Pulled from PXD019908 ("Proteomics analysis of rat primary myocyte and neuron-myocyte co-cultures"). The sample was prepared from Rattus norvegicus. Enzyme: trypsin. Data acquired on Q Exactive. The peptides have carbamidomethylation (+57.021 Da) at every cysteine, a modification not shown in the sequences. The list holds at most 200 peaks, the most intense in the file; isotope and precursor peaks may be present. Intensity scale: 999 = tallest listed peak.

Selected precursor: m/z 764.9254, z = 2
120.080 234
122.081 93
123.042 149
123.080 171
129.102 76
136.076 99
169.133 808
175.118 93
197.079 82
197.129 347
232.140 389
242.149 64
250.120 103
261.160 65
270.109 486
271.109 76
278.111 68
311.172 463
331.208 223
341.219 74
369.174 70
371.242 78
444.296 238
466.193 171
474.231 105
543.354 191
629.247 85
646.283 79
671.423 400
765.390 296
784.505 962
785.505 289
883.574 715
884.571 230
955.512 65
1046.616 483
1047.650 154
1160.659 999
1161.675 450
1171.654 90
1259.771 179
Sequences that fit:
1. GDPVNYVLQVLVGR (prob. 99%)
Chemical formula: C69H113N19O20; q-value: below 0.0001; Neutral mass: 1527.836 Da
Fragment ions: y1 +R at 175.118 | y2 +G at 232.140 | y3 +V at 331.208 | y4 +L at 444.296 | y5 +V at 543.354 | y6 +Q at 671.423 | y7 +L at 784.505 | y8 +V at 883.574 | y9 +Y at 1046.616 | y10 +N at 1160.659 | y11 +V at 1259.771 | b3 +GDP at 270.109 | b4 +V at 369.174 | b6 +NY at 646.283 | b5-NH3 at 466.193 | b6-NH3 at 629.247 | int PV-CO at 169.133 | int PV at 197.129 | int LQ at 242.149 | int NY-CO at 250.120 | int NY at 278.111 | int PVN at 311.172 | int VLQ at 341.219 | int PVNY at 474.231 | imm. Y at 136.076 | b3 13C at 271.109 | y7 13C at 785.505 | y8 13C at 884.571